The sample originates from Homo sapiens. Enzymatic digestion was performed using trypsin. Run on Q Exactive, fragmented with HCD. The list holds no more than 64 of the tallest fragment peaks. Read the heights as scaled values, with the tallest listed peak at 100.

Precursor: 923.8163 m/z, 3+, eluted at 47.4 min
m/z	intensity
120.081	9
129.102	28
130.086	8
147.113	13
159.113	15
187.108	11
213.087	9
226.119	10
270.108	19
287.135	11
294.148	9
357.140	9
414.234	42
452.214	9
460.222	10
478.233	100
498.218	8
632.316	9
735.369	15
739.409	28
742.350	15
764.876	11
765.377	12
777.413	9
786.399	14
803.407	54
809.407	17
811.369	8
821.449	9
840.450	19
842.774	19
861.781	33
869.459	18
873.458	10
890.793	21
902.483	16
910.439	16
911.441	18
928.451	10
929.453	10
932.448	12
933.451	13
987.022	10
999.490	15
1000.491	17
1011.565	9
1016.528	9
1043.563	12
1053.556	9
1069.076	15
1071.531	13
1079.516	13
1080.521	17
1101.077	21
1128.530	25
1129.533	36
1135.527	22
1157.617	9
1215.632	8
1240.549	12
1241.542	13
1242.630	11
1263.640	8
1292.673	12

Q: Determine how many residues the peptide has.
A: 27 residues.

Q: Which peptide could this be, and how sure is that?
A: VSGPDLDLNLKGPSLKGDLDASVPSM[Oxidation]K, probability 0.99

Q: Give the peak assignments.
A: y4 478.233 | y4-64 414.234 | y25(3+) 861.781 | y1-18 129.102 | y11 1135.527 | y26(3+) 890.793 | y21(2+) 1101.077 | y24(3+) 842.774 | internal GPD 270.108 | b9 911.441 | y16(2+) 809.407 | precursor-64(3+) 902.483 | y21-64(2+) 1069.076 | y7 735.369 | a2 159.113 | y8-64 786.399 | y1 147.113 | y11-64 1071.531 | y20(2+) 1043.563 | b2 187.108 | y19(2+) 987.022 | y4-18 460.222 | y17(2+) 873.458 | b3-18 226.119 | y16-64(2+) 777.413 | y22(2+) 1157.617 | b21(2+) 1053.556 | y20-64(2+) 1011.565 | y2 294.148 | internal SGPD 357.140 | y12(2+) 632.316 | y1-17 130.086